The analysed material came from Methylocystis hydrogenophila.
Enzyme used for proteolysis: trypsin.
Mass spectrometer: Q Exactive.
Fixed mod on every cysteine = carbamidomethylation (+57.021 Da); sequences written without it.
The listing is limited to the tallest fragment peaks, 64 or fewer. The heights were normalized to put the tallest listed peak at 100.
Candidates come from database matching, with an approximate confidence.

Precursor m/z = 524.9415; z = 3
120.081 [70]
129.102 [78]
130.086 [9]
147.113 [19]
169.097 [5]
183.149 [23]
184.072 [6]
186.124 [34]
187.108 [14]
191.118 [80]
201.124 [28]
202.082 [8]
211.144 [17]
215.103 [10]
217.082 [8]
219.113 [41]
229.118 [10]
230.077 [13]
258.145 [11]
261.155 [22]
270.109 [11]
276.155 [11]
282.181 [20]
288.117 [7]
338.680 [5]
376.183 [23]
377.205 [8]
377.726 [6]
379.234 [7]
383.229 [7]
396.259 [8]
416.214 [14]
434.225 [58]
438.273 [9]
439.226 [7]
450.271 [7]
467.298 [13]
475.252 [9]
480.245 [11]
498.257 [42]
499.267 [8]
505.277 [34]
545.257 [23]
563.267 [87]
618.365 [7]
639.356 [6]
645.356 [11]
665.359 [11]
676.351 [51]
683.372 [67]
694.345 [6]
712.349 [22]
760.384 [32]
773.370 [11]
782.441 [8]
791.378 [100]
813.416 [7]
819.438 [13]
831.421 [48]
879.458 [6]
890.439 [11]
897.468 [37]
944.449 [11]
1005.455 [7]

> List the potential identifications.
GKPLATDVDIEGTEK
Chance of being right: 99%

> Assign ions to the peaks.
791.378: y7, 563.267: y5, 129.102: y1-H2O, 683.372: b7, 434.225: y4, 676.351: y6, 498.257: int. PLATD, 897.468: b9, 186.124: b2, 201.124: int. DI-CO, 545.257: y5-H2O, 183.149: int. PL-CO, 282.181: int. PLA, 147.113: y1, 211.144: int. PL, 187.108: int. DV-CO, 416.214: y4-H2O, 467.298: b5, 665.359: b7-H2O, 890.439: y8, 258.145: y2-H2O, 276.155: y2, 773.370: y7-H2O, 270.109: int. ATD-H2O, 229.118: int. DI, 215.103: int. DV, 130.086: y1-NH3, 217.082: int. TD, 396.259: b4, 782.441: b8, 377.205: y3, 379.234: b4-NH3, 288.117: int. ATD, 450.271: b5-NH3, 383.229: int. PLAT, 694.345: y13 2+, 879.458: b9-H2O, 338.680: y6 2+, 169.097: b2-NH3

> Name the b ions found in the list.
b2, b4, b5, b7, b8 and b9.

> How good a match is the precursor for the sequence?
The deviation from the calculated m/z of 524.9420 is -1.0 ppm.

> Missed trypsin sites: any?
No missed sites.